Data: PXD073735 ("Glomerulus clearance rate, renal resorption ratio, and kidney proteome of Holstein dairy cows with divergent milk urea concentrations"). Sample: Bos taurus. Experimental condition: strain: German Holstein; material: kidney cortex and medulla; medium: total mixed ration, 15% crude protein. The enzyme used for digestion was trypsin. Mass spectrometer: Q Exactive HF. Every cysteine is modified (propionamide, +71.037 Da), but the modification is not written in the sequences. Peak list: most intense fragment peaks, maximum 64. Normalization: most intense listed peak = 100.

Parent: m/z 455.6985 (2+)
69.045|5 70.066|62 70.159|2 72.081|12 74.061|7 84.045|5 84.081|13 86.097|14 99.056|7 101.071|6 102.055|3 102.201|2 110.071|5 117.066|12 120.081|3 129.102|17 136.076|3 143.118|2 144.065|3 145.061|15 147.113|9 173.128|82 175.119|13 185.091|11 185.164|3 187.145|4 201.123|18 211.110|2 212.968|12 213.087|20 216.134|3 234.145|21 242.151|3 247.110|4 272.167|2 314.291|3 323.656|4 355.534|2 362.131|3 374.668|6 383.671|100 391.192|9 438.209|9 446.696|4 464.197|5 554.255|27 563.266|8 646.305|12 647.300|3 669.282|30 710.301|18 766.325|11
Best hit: GSPDYSER
Match confidence: 99%
PTMs: none
Formula: C37H55N11O16
Mass error: -0.4 ppm
Explained intensity: 49%
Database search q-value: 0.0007
Protein: Cysteine sulfinic acid decarboxylase (CSAD, A0AAA9T8U5)
Neutral mass: 909.382 Da
Order taken from the database: G1-S2, S6-E7
Fragment annotation:
69.045|5(?) 70.066|62(imm(P)) 70.159|2(?) 72.081|12(?) 74.061|7(?) 84.045|5(imm(E-H2O)) 84.081|13(?) 86.097|14(?) 99.056|7(?) 101.071|6(?) 102.055|3(imm(E)) 102.201|2(?) 110.071|5(?) 117.066|12(a2) 120.081|3(?) 129.102|17(?) 136.076|3(imm(Y)) 143.118|2(?) 144.065|3(?) 145.061|15(b2) 147.113|9(?) 173.128|82(?) 175.119|13(y1) 185.091|11(internal SP) 185.164|3(?) 187.145|4(?) 201.123|18(?) 211.110|2(?) 212.968|12(?) 213.087|20(internal PD) 216.134|3(?) 234.145|21(?) 242.151|3(?) 247.110|4(?) 272.167|2(?) 314.291|3(?) 323.656|4(?) 355.534|2(?) 362.131|3(?) 374.668|6(y6-H2O^2) 383.671|100(y6^2) 391.192|9(y3) 438.209|9(?) 446.696|4(precursor-H2O^2) 464.197|5(?) 554.255|27(y4) 563.266|8(?) 646.305|12(?) 647.300|3(?) 669.282|30(y5) 710.301|18(?) 766.325|11(?)